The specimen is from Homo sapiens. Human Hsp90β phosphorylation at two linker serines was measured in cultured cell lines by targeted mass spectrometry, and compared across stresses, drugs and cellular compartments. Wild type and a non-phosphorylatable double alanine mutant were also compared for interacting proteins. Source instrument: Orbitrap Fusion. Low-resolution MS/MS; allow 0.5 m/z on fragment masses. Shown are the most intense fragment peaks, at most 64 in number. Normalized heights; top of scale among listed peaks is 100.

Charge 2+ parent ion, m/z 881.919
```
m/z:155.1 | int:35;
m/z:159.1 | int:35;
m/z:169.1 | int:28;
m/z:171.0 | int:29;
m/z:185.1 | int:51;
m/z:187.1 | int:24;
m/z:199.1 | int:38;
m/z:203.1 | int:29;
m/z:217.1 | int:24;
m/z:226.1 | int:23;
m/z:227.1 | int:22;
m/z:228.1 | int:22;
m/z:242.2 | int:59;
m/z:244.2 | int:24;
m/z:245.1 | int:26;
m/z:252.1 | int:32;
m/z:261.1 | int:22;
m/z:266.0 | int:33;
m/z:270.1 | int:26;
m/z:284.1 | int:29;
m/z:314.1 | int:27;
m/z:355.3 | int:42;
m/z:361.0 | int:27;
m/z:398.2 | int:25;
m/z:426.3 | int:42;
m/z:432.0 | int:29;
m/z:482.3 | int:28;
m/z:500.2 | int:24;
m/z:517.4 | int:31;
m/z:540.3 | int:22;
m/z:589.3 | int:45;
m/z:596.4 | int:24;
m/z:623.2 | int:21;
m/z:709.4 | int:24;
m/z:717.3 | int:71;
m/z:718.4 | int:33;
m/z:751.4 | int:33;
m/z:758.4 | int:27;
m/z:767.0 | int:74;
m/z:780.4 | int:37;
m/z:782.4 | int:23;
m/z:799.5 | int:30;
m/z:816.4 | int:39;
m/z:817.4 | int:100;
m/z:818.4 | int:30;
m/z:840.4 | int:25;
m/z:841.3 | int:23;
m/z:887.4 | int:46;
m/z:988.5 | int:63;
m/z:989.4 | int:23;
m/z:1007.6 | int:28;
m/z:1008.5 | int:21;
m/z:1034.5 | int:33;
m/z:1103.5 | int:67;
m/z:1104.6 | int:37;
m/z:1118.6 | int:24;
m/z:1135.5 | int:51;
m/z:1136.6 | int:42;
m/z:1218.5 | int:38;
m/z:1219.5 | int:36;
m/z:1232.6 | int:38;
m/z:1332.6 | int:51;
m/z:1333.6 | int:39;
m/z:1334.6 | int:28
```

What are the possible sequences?
1. LGMENDDTAVQYAIGR(+10) | confident

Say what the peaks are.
{"171.0": "b2", "185.1": "y1", "242.2": "y2", "284.1": "b3-H2O", "355.3": "y3", "426.3": "y4", "589.3": "y5", "717.3": "y6", "718.4": "y6 13C", "799.5": "y7-NH3", "816.4": "y7", "887.4": "y8", "988.5": "y9", "989.4": "y9 13C", "1103.5": "y10", "1104.6": "y10 13C", "1218.5": "y11", "1219.5": "y11 13C", "1332.6": "y12", "1333.6": "y12 13C"}

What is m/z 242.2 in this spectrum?
mz=242.2; ion=y2; description=the last 2 residues (GR), charge 1+

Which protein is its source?
Cleavage stimulation factor subunit 1 (CSTF1, Q05048), residues 56 to 71.